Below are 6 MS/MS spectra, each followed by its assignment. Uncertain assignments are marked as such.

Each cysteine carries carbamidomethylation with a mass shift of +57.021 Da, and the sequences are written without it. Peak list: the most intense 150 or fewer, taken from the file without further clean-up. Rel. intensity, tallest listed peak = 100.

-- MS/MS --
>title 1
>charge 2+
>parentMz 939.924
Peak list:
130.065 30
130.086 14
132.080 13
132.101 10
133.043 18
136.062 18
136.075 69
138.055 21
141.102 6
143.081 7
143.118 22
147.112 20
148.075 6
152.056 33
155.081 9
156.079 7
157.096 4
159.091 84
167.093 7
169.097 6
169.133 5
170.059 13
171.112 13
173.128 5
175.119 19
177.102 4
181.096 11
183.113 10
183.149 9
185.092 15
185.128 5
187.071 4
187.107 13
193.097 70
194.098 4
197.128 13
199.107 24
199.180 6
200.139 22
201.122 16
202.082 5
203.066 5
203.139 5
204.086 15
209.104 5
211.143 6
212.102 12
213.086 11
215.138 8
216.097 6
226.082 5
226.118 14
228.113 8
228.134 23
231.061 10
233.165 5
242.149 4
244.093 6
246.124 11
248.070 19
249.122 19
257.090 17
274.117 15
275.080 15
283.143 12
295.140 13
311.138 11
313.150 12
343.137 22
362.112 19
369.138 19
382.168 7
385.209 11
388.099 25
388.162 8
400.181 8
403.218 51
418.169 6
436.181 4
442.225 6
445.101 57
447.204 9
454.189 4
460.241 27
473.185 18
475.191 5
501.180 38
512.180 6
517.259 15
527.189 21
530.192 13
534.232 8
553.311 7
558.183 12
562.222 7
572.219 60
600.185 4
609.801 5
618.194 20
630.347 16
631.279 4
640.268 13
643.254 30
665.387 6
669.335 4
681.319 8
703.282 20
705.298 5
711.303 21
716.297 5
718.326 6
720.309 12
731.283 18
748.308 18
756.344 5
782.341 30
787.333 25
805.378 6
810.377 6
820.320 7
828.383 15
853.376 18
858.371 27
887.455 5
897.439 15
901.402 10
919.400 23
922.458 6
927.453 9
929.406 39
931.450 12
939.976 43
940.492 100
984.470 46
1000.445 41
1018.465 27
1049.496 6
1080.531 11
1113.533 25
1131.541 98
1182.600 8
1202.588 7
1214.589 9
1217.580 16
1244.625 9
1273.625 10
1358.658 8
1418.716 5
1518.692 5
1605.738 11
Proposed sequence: WSSCNIFSTQDHAAAAI (confidence 0.90)
Assignments: 132.101 y1+; 133.043 immonium C(cam); 159.091 immonium W; 185.128 y2-H2O+; 203.139 y2+; 246.124 a2+; 274.117 b2+; 343.137 b3-H2O+; 362.112 int SCN; 388.162 int CNI; 553.311 y6+; 618.194 b5-NH3+; 720.309 a6+; 731.283 b6-NH3+; 748.308 b6+; 897.439 y9+; 984.470 y10+; 1113.533 y11-H2O+; 1131.541 y11+; 1244.625 y12+; 1358.658 y13+; 1518.692 y14+; 1605.738 y15+

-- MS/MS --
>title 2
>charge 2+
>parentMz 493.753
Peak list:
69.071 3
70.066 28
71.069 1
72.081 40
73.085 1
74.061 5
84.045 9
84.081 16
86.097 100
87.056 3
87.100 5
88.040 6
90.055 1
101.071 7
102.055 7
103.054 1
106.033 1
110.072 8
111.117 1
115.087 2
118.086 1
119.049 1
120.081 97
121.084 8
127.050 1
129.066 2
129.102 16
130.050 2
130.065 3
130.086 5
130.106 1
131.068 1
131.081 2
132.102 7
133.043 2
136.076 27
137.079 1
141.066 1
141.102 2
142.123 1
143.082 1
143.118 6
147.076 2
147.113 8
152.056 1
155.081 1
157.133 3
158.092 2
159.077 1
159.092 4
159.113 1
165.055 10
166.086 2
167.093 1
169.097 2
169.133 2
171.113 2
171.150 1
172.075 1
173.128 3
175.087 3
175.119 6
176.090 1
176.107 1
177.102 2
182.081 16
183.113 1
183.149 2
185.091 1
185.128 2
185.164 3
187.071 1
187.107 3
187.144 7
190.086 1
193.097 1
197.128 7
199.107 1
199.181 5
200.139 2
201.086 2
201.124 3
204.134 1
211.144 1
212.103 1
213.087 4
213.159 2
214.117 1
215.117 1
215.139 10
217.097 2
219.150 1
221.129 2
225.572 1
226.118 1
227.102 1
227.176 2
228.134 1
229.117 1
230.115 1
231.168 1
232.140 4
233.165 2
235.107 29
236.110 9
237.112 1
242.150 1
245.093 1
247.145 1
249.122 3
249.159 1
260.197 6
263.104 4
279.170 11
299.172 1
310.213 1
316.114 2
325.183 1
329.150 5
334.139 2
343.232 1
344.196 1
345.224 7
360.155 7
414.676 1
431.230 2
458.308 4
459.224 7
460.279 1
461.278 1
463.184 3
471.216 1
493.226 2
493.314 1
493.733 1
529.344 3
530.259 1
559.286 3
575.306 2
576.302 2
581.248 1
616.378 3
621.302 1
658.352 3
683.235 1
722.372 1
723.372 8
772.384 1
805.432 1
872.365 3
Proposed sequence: KAPDFVFY (confidence 0.30)
Assignments: 70.066 immonium P; 71.069 immonium P M+1; 72.081 immonium V; 73.085 immonium V M+1; 84.081 immonium K-NH3; 88.040 immonium D; 120.081 immonium F; 121.084 immonium F M+1; 136.076 immonium Y; 137.079 immonium Y M+1; 182.081 y1+; 183.113 b2-NH3+; 200.139 b2+; 329.150 y2+; 360.155 int PDF; 459.224 int PDFV; 559.286 b5+; 658.352 b6+; 805.432 b7+

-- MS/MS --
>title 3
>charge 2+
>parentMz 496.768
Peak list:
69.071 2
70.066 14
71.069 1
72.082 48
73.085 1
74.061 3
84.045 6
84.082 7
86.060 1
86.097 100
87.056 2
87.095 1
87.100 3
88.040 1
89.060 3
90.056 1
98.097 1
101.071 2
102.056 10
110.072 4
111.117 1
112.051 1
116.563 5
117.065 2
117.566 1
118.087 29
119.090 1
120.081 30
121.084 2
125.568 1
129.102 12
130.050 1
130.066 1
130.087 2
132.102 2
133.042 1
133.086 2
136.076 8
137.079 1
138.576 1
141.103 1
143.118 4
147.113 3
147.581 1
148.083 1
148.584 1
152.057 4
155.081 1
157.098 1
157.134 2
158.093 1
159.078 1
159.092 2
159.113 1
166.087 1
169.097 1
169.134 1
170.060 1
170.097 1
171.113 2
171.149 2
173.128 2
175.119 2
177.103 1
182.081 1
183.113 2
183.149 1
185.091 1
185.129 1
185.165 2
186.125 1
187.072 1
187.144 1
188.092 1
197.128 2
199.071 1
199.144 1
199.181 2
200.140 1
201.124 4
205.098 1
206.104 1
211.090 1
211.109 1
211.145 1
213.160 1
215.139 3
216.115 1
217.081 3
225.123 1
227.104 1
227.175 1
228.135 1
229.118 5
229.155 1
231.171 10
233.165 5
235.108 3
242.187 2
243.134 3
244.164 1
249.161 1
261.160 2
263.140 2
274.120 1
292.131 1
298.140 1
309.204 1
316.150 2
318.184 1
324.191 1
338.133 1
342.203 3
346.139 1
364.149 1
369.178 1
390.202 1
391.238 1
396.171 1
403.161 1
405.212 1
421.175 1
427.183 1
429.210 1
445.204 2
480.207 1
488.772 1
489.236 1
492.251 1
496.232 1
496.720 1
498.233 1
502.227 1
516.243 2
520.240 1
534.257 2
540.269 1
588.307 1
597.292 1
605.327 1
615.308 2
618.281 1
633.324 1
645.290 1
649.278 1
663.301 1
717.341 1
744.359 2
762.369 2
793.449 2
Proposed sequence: LGFSEVELV (confidence 0.99)
Assignments: 72.082 immonium V; 73.085 immonium V M+1; 84.045 immonium E-H2O; 86.097 immonium L/I; 87.100 immonium L/I M+1; 102.056 immonium E; 118.087 y1+; 119.090 y1+ M+1; 120.081 immonium F; 121.084 immonium F M+1; 143.118 a2+; 171.113 b2+; 177.103 int GF-CO; 199.071 int SE-H2O; 201.124 int EV-CO; 205.098 int GF; 211.109 int EV-H2O; 213.160 y2-H2O+; 215.139 int EL-CO; 217.081 int SE; 225.123 int EL-H2O; 229.118 int EV; 231.171 y2+; 235.108 int FS; 243.134 int EL; 274.120 int GFS-H2O; 292.131 int GFS; 298.140 int SEV-H2O; 316.150 int SEV; 318.184 b3+; 342.203 y3-H2O+; 346.139 int FSE-H2O; 364.149 int FSE; 405.212 b4+; 421.175 int GFSE; 516.243 b5-H2O+; 534.257 b5+; 605.327 a6+; 615.308 b6-H2O+; 633.324 b6+; 744.359 b7-H2O+; 762.369 b7+

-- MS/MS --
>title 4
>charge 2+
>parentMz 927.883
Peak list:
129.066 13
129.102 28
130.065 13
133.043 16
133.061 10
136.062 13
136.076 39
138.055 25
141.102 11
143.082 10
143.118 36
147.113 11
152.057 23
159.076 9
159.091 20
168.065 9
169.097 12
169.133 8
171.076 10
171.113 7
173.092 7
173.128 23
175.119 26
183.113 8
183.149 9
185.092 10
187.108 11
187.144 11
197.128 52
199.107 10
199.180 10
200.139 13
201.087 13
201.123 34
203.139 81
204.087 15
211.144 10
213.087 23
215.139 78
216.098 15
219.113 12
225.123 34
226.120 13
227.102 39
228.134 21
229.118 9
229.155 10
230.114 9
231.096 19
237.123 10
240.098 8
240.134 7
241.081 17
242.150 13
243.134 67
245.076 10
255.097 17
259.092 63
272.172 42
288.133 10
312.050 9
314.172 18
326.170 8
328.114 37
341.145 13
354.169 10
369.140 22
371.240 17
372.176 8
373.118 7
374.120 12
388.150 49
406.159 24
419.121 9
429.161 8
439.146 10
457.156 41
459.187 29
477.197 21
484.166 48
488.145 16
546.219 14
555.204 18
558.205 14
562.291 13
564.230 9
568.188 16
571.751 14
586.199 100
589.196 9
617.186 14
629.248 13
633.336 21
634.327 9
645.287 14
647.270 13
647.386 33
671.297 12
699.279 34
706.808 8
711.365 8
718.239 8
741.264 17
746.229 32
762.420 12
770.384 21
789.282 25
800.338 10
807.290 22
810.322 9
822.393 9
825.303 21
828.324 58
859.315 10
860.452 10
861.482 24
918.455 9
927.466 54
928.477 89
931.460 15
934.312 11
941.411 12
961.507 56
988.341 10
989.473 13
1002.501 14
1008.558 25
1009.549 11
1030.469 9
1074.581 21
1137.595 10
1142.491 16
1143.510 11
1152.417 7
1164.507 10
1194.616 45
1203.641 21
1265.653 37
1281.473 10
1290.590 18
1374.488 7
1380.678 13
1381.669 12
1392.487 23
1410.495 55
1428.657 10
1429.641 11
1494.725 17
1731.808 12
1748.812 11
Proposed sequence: EEFASTCPDDEEIELA (confidence 0.90)
Assignments: 133.043 immonium C(cam); 203.139 y2+; 231.096 a2+; 241.081 b2-H2O+; 259.092 b2+; 314.172 y3-H2O+; 388.150 b3-H2O+; 406.159 b3+; 459.187 b4-H2O+; 477.197 b4+; 546.219 b5-H2O+; 564.230 b5+; 647.270 b6-H2O+; 807.290 b7-H2O+; 825.303 b7+; 1152.417 b10+; 1392.487 b12-H2O+; 1410.495 b12+

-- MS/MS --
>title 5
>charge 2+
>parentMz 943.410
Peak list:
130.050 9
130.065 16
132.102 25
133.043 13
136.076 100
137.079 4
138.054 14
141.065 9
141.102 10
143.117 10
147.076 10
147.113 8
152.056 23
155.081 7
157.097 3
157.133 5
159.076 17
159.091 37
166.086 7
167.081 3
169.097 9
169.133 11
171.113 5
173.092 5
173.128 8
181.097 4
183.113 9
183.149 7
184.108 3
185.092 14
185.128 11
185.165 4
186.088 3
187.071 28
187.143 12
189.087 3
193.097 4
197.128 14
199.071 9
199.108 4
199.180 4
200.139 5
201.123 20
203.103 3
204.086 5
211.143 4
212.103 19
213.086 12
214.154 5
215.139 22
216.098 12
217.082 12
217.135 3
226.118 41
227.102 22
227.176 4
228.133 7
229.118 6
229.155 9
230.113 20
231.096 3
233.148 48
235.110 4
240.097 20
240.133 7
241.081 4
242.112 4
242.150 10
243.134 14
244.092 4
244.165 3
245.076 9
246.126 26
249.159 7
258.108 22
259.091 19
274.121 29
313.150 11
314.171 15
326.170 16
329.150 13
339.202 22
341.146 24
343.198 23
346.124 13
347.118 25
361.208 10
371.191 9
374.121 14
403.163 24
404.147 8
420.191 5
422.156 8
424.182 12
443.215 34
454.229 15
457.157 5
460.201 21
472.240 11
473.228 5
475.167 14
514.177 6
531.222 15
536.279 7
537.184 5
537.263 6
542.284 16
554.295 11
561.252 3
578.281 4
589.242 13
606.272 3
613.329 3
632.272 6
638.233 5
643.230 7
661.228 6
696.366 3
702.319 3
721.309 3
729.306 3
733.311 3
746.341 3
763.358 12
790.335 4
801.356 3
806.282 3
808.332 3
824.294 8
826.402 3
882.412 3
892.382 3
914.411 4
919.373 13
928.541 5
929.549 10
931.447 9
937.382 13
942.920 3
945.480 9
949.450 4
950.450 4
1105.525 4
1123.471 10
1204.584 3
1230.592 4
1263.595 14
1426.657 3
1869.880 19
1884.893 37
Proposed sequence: GETDEEYLWCIEQTL (confidence 0.99)
Assignments: 132.102 y1+; 133.043 immonium C(cam); 136.076 immonium Y; 137.079 immonium Y M+1; 159.076 a2+; 159.091 immonium W; 187.071 b2+; 215.139 y2-H2O+; 233.148 y2+; 343.198 y3-H2O+; 346.124 int ETD; 361.208 y3+; 371.191 int IEQ; 374.121 int DEE; 403.163 int CIE; 404.147 int EEY-H2O; 422.156 int EEY; 460.201 int LWC; 472.240 y4-H2O+; 473.228 y4-NH3+; 475.167 int ETDE; 514.177 b5-H2O+; 531.222 int CIEQ; 537.184 int DEEY; 589.242 int WCIE; 643.230 b6-H2O+; 661.228 b6+; 746.341 y6-NH3+; 763.358 y6+; 806.282 b7-H2O+; 824.294 b7+; 919.373 b8-H2O+; 931.447 y7-H2O+; 937.382 b8+; 949.450 y7+; 950.450 y7+ M+1; 1123.471 b9+

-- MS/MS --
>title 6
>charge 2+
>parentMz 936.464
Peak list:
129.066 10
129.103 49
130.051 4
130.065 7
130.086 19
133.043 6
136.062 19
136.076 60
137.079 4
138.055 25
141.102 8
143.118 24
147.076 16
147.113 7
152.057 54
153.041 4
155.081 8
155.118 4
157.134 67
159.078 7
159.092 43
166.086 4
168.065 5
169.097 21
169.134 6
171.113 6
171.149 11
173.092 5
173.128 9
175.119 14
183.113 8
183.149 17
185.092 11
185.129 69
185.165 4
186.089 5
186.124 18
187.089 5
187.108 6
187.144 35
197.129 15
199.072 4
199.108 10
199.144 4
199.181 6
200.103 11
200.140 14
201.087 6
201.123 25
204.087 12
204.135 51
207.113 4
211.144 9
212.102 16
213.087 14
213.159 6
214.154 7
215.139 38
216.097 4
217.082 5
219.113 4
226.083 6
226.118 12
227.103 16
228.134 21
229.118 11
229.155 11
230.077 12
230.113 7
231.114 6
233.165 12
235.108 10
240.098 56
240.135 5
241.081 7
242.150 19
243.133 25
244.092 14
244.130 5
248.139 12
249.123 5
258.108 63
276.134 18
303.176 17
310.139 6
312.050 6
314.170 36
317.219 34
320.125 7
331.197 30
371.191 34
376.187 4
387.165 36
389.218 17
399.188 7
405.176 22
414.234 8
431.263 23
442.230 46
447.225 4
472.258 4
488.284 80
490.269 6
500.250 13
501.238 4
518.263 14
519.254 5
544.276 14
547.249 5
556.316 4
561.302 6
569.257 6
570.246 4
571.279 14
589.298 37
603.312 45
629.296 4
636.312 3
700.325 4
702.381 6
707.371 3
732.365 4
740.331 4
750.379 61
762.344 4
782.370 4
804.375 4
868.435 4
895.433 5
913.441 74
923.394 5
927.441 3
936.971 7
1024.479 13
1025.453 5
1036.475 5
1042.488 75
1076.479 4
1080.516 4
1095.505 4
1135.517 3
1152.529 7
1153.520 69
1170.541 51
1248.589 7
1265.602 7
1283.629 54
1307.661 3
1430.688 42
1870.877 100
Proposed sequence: no peptide assigned

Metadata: The biological source of the sample is Mus musculus. The study asks how deficiency of insulin-degrading enzyme (IDE) affects protein homeostasis and the unfolded protein response in pancreatic beta cells. Islets from three IDE knockout and three wild-type non-obese diabetic (NOD) mice were compared by label-free proteomics, each sample injected three times. Enzymatic digestion was performed using trypsin. MS instrument: timsTOF. The software merged each recognised isotope cluster into one peak at charge 1.